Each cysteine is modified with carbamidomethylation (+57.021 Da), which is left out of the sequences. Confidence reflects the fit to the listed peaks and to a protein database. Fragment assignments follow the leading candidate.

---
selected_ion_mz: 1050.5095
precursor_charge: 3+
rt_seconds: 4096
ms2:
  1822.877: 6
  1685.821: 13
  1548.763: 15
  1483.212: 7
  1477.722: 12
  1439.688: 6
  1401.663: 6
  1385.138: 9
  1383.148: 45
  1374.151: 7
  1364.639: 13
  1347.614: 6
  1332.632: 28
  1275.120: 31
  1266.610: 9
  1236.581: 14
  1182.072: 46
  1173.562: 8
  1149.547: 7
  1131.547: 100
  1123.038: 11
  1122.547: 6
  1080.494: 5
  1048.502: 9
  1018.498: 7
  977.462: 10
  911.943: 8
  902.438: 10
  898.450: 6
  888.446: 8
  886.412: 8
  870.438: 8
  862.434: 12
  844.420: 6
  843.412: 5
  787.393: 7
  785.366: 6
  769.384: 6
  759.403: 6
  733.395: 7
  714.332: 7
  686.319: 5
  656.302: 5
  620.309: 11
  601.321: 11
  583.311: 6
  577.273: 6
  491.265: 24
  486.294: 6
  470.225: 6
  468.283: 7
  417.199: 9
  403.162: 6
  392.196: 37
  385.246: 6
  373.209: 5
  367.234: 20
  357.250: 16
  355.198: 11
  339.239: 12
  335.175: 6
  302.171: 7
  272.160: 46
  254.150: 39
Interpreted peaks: 335.175: y3 +MGK; 392.196: y4 +G; 491.265: y5 +V; 620.309: y6 +E; 733.395: y7 +L; 862.434: y8 +E; 977.462: y9 +D; 1048.502: y10 +A; 1149.547: y11 +T; 1236.581: y12 +S; 1364.639: y13 +Q; 1477.722: y14 +I; 1548.763: y15 +A; 1685.821: y16 +H; 843.412: y16++; 1822.877: y17 +H; 911.943: y17++; 1018.498: y19++ +NV; 1131.547: y21++ +PE; 1182.072: y22++ +T; 1275.120: y23++ +W; 1332.632: y24++ +D; 1383.148: y25++ +T; 1439.688: y26++ +I; 1483.212: y27++ +S; 272.160: b3 +LAS; 385.246: b4 +I; 486.294: b5 +T; 601.321: b6 +D; 787.393: b7 +W; 888.446: b8 +T; 844.420: y8-H2O; 1347.614: y13-NH3; 1122.547: y21-H2O++; 1123.038: y21-NH3++; 1173.562: y22-NH3++; 1374.151: y25-H2O++; 254.150: b3-H2O; 367.234: b4-H2O; 468.283: b5-H2O; 583.311: b6-H2O; 769.384: b7-H2O; 870.438: b8-H2O; 357.250: a4; 759.403: a7; 302.171: int. SIT; 373.209: int. ASIT; 403.162: int. TDW; 417.199: int. SITD; 577.273: int. PENVH; 714.332: int. PENVHH
Best candidate: LASITDWTPENVHHAIQSTADELEVGMGK
P(correct): 0.99
Could also be: none found
Mods: none
Monoisotopic mass: 3148.5135 Da
Precursor mass error: -2.2 ppm
Intensity explained: 88%
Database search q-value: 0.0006
Taxon: Photorhabdus laumondii
Order taken from the database: L1-A2, P9-E10, N11-V12, M27-K29

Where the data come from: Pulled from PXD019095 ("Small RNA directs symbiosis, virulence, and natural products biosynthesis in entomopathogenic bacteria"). Derived from Photorhabdus laumondii. Proteolytic enzyme: trypsin. What were the spectra measured on? Q Exactive.